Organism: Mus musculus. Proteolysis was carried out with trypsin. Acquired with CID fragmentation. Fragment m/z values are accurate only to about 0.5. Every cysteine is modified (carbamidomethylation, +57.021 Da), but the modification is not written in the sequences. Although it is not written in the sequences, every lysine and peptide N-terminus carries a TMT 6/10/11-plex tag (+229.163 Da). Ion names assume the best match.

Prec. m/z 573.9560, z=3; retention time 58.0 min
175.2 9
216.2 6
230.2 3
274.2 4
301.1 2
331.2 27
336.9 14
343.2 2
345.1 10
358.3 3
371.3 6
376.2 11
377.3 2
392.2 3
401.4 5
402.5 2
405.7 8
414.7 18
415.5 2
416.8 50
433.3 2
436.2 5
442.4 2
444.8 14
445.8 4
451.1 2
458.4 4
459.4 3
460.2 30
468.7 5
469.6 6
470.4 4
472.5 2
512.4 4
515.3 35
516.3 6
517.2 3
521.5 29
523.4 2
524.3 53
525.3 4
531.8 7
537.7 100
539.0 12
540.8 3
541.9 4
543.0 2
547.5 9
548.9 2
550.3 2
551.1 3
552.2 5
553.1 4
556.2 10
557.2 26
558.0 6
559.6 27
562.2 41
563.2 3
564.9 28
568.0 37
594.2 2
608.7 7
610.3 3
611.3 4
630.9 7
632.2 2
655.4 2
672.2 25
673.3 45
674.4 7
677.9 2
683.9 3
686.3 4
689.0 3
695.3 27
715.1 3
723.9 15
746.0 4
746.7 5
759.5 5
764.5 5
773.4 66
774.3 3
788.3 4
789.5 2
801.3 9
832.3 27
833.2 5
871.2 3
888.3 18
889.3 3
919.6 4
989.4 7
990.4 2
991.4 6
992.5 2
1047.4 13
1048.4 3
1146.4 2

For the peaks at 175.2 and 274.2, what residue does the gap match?
The spacing comes out at 99.0. That corresponds to valine (V), residue mass 99.1.

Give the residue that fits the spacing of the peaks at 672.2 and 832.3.
With a residue mass of 160.0, cysteine (C) with carbamidomethylation matches the gap of 160.1.

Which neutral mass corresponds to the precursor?
1718.846 Da, the result of (m/z minus 1.00728) times 3.

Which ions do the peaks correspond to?
175.2: y1, 274.2: y2, 331.2: y3, 673.3: y6, 801.3: y7, 888.3: y8, 444.8: y8(2+), 301.1: b1, 672.2: b4, 832.3: b5, 416.8: b5(2+), 1047.4: b7, 524.3: b7(2+), 1146.4: b8, 695.3: b10(2+), 723.9: b11(2+), 773.4: b12(2+), 556.2: y5-H2O, 557.2: y5-NH3, 515.3: b7-H2O(2+), 564.9: b8-H2O(2+), 336.9: y6(2+) or b4(2+), 460.2: y4 or b6(2+), 568.0: precursor-H2O(3+), 558.0: y5-NH3 M+1, 674.4: y6 M+1, 833.2: b5 M+1, 889.3: y8 M+1

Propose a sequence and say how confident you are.
AEELCSQVNEGVR
Assignment confidence: 99%

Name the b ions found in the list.
b1, b4, b5, b7, b8, b10, b11 and b12.

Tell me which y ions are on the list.
y1, y2, y3, y6, y7 and y8.

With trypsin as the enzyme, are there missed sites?
None.

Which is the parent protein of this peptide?
Intersectin-1 (Itsn1, Q9Z0R4), residues 1406 to 1418 (other genes whose proteins hold it: 2).